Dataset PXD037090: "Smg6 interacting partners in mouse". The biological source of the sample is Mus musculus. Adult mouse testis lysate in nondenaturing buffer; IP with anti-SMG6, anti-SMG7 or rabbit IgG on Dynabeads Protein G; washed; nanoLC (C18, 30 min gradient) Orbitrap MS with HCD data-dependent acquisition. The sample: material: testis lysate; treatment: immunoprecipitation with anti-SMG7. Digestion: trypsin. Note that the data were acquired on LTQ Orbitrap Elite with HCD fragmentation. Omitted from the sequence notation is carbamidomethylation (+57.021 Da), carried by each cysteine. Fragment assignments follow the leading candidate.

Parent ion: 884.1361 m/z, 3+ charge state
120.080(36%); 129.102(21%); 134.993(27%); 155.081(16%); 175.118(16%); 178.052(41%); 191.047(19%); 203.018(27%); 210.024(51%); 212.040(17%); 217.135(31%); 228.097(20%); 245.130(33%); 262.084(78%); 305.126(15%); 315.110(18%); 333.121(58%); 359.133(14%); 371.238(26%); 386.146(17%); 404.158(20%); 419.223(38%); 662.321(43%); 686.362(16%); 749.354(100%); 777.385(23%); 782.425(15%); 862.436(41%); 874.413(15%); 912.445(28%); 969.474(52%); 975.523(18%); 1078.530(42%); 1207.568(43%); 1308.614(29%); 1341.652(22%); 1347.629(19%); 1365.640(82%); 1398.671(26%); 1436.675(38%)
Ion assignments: 969.47 (y(8)), 662.32 (y(11)-H2O²⁺), 120.08 (immonium F), 245.13 (b(2)), 217.14 (a(2)), 912.45 (y(7)), 371.24 (y(3)), 1398.67 (y(12)), 1341.65 (y(11)), 175.12 (y(1)), 686.36 (y(5))
Putative IDs: {"MLLPLLGACAVIGPFQGPEWEPVR": 0.90}
Modified residues: only the fixed ones | Monoisotopic mass: 2649.3811 Da | Error: +2.0 ppm | Matched intensity: 25% | Cleavages seen: 8 of 23 | Protein's organism: Mus musculus | Order not shown by the fragments: M1-L2, L3-I12, P14-Q16, P18-E19, W20-E21, P22-V23